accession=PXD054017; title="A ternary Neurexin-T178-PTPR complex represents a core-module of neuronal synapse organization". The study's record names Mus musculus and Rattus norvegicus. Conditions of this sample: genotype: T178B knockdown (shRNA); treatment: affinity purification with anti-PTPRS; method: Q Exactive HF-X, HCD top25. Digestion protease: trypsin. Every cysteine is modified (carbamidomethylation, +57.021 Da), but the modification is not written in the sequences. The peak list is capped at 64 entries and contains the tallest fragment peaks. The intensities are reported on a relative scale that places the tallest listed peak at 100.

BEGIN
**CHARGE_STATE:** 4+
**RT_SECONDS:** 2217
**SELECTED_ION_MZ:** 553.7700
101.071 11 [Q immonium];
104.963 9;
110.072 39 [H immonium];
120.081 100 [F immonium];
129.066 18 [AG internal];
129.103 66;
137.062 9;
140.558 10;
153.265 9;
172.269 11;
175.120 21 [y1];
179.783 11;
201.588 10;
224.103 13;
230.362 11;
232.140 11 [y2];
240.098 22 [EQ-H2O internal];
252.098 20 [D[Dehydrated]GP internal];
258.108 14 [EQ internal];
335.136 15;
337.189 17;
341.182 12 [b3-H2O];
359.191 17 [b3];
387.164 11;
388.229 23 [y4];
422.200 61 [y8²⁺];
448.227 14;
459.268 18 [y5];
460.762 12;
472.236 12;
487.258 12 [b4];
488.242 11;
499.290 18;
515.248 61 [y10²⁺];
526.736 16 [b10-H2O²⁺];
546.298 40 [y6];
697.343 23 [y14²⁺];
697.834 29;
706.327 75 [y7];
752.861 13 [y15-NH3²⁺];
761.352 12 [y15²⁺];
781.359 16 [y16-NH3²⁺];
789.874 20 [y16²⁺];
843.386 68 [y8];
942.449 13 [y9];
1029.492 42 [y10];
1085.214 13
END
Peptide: TKEQFGQD[Dehydrated]GPISVHCSAGVGR
Certainty: 0.85
Formula: C93H146N30O31S
Theoretical neutral mass: 2211.0491 Da
Error: +0.8 ppm
Backbone bonds with an ion: 14 of 20
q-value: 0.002
Neutral mass: 2211.051 Da
Residues the ladder does not order: T1-E3, D8-I11, G18-V19